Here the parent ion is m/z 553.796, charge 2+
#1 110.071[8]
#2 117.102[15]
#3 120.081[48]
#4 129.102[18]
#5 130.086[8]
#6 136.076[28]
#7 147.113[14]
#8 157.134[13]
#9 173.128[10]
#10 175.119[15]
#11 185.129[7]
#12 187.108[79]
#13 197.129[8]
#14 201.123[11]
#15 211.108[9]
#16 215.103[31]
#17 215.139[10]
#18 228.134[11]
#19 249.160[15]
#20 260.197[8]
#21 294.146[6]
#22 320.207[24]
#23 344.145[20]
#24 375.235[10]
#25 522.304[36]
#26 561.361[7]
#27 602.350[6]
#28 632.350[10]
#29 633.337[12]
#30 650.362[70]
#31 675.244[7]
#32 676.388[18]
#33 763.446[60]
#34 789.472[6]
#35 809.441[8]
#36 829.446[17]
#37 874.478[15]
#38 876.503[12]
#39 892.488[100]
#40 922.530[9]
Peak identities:
| m/z | ion |
|---|---|
| 175.119 | y1+ |
| 375.235 | y3+ |
| 522.304 | y4+ |
| 650.362 | y5+ |
| 763.446 | y6+ |
| 892.488 | y7+ |
| 215.103 | b2+ |
| 344.145 | b3+ |
| 632.350 | y5-H2O+ |
| 633.337 | y5-NH3+ |
| 874.478 | y7-H2O+ |
| 187.108 | a2+ |
| 173.128 | int SL-CO |
| 201.123 | int SL |
| 120.081 | immonium F |
Proposed peptides:
#1 DVEIQFSLR 99%
Monoisotopic mass: 1105.5768 Da
Bond coverage: 6 of 8
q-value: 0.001
Observed mass: 1105.577 Da
Order not shown by the fragments: D1-V2, S7-L8

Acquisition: Enzyme: trypsin. The peptides were measured on Orbitrap Exploris 480.